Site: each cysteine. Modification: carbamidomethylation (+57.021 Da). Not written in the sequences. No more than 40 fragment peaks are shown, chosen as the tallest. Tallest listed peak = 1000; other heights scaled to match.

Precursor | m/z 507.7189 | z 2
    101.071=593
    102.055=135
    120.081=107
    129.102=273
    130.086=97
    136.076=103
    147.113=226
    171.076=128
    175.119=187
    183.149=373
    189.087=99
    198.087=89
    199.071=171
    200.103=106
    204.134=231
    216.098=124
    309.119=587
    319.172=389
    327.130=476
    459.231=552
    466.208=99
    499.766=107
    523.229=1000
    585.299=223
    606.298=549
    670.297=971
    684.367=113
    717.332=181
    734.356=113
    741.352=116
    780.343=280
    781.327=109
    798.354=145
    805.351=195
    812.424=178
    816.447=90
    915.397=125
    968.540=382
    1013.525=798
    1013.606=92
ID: ESQFGM[Oxidation]GSR (firm)
Modified residues: oxidation on M6
Formula: C40H63N13O16S
Calculated mass: 1013.4236 Da
Mass error: -0.4 ppm
Share of listed intensity explained: 55%
Precursor neutral mass: 1013.423 Da
Fragment annotation:
imm(Q) 101.07
a1 102.06
imm(F) 120.08
y1 175.12
a2 189.09
b2-H2O 199.07
y3 319.17
b3-H2O 327.13
y5-CH4SO 459.23
y4 466.21
y5 523.23
y6-CH4SO 606.30
y6 670.30
y7-CH4SO 734.36
y7-H2O 780.34
y7-NH3 781.33
y7 798.35

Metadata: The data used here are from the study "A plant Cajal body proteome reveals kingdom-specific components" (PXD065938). Source organism: Nicotiana benthamiana. Conditions of this sample: material: leaf nuclear fractions and isolated Cajal bodies; extract: fluorescence-activated sorted nuclei and particles, crosslink reversed; method: label-free, Orbitrap Exploris 480, top20 HCD; pooled peak list. Enzyme: trypsin. The peak lists were processed by MaxQuant, which moves fragments of known charge to their 1+ m/z.